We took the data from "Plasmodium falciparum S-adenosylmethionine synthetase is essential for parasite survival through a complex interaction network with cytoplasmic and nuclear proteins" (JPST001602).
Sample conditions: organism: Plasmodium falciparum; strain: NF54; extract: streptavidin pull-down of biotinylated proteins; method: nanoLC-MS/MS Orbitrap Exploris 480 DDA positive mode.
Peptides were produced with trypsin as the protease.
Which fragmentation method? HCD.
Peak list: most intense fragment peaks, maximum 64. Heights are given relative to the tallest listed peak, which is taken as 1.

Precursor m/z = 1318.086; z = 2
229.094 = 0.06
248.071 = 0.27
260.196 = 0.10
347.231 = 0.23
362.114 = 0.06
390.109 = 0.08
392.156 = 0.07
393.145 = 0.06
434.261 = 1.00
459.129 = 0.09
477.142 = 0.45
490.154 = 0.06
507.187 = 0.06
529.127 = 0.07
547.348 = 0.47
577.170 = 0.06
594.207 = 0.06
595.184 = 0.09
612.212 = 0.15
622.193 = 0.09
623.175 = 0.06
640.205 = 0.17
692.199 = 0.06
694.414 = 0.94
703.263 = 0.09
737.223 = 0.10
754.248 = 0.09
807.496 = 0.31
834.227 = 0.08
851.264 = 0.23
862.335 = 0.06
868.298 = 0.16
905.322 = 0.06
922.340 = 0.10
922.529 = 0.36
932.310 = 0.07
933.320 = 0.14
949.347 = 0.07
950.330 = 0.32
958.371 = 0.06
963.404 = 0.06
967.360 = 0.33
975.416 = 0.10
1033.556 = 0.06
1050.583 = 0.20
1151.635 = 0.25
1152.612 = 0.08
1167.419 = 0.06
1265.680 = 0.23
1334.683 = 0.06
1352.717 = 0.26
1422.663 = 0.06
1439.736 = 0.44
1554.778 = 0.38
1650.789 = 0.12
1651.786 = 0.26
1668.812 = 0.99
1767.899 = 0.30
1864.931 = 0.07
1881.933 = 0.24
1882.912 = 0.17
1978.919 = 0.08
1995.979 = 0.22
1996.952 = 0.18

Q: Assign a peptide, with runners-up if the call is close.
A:
#1 SC(cam)NDYNNVNDSSNTQDIFISSLK	99%

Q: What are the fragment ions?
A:
229.09,NN internal
248.07,b2
260.20,y2
347.23,y3
362.11,b3
390.11,C(cam)ND internal
392.16,YNN internal
393.15,NDY internal
434.26,y4
459.13,b4-H2O
477.14,b4
507.19,NDYN internal
547.35,y5
612.21,a5
622.19,b5-H2O
623.18,b5-NH3
640.21,b5
694.41,y6
737.22,b6-NH3
754.25,b6
807.50,y7
851.26,b7-NH3
868.30,b7
922.53,y8
949.35,b8-H2O
950.33,b8-NH3
967.36,b8
1033.56,y9-NH3
1050.58,y9
1151.64,y10
1265.68,y11
1352.72,y12
1439.74,y13
1554.78,y14
1650.79,y15-H2O
1651.79,y15-NH3
1668.81,y15
1767.90,y16
1881.93,y17
1995.98,y18

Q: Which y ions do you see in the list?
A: y2, y3, y4, y5, y6, y7, y8, y9, y10, y11, y12, y13, y14, y15, y16, y17 and y18.

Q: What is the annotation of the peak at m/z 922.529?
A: Assignment for m/z 922.529: y8, i.e. the last 8 residues (DIFISSLK), charge 1+.

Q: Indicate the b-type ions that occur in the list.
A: b2, b3, b4, b5, b6, b7 and b8.